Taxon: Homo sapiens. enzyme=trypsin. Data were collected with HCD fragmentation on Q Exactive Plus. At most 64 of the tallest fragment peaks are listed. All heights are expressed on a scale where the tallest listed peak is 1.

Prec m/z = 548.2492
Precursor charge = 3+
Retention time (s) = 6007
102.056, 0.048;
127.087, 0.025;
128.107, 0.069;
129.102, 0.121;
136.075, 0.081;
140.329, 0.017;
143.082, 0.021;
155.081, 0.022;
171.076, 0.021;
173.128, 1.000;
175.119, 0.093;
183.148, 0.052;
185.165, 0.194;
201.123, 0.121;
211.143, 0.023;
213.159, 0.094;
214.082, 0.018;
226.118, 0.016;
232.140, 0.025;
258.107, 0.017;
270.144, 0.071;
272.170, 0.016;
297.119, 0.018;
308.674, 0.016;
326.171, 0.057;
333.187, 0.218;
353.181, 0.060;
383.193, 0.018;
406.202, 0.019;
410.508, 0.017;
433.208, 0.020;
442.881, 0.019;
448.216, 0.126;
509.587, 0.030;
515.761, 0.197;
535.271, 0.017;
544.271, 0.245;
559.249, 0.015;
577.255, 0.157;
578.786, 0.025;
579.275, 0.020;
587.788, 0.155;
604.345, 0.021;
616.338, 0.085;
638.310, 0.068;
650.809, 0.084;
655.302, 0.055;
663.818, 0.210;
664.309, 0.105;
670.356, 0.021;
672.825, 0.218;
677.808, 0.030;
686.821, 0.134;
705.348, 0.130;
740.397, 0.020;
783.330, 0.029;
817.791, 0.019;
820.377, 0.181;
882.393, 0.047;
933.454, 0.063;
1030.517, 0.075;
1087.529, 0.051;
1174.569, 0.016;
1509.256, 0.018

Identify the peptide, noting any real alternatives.
SIS(+79.97)TSGPLDKEDTGR (98%)

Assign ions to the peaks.
175.119 y1 +R, 232.140 y2 +G, 333.187 y3 +T, 448.216 y4 +D, 577.255 y5 +E, 705.348 y6 +K, 353.181 y6^2, 820.377 y7 +D, 933.454 y8 +L, 1030.517 y9 +P, 515.761 y9^2, 1087.529 y10 +G, 544.271 y10^2, 1174.569 y11 +S, 587.788 y11^2, 638.310 y12^2 +T, 201.123 b2 +SI, 559.249 y5-H2O, 535.271 y10-H2O^2, 578.786 y11-H2O^2, 579.275 y11-NH3^2, 672.825 y13-H3PO4^2, 270.144 b3-H3PO4, 173.128 a2, 127.087 internal GP-CO, 155.081 internal GP, 183.148 internal PL-CO, 211.143 internal PL, 326.171 internal PLD, 383.193 internal GPLD, 102.056 immonium E

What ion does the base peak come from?
What appears at m/z 173.128 is a2, namely the first 2 residues (SI), charge 1+, minus CO.